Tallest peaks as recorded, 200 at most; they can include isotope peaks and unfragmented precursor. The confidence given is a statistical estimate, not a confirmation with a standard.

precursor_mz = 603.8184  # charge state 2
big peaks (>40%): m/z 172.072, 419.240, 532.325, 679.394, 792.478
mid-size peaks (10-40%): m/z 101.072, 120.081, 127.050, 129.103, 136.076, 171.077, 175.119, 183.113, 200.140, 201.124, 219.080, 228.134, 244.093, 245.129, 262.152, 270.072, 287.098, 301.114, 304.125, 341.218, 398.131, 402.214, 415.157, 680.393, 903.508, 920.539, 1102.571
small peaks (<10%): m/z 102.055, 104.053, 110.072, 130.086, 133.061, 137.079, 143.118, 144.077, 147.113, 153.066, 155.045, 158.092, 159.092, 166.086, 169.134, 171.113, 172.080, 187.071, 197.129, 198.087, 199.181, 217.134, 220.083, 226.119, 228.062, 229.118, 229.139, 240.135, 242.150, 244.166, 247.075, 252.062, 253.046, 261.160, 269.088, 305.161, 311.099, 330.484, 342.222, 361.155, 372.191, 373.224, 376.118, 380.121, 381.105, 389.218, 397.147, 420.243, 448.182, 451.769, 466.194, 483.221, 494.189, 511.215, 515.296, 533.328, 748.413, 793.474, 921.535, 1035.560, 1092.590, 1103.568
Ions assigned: y5 = 679.39 | y3 = 419.24 | y6 = 792.48 | y4 = 532.33 | b2 = 172.07 | immonium F = 120.08 | y1 = 175.12 | y3-NH3 = 402.21 | b3 = 287.10 | y7 = 920.54 | b3-NH3 = 270.07 | immonium Q = 101.07 | b4 = 415.16 | DQ internal = 244.09 | y7-NH3 = 903.51 | GDQ internal = 301.11 | y5 iso1 = 680.39 | PF internal = 245.13 | b4-NH3 = 398.13 | y8 = 1035.56 | a2 = 144.08 | b3-H2O = 269.09 | b2-NH3 = 155.05 | y3 iso1 = 420.24 | PF-CO internal = 217.13 | QLF internal = 389.22 | y4 iso1 = 533.33 | y9 = 1092.59 | b5-NH3 = 511.22 | y7 iso1 = 921.54 | QL internal = 242.15 | y2-NH3 = 305.16 | y4-NH3 = 515.30 | b4-H2O = 397.15 | y1-NH3 = 158.09 | LF internal = 261.16
Hits:
  NGDQLFLPFR | confident
Molecular formula: C56H83N15O15; Precursor mass error: +2.4 ppm; Bond coverage: 8 of 9; Precursor neutral mass: 1205.622 Da; Residues whose order the peaks leave open: P8-F9

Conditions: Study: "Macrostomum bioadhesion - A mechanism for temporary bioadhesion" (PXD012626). organism=Macrostomum lignano. The sample: strain: DV1; material: tail tissue; extract: deglycosylated. The digesting enzyme was trypsin. MS/MS on Q Exactive, fragmentation by HCD.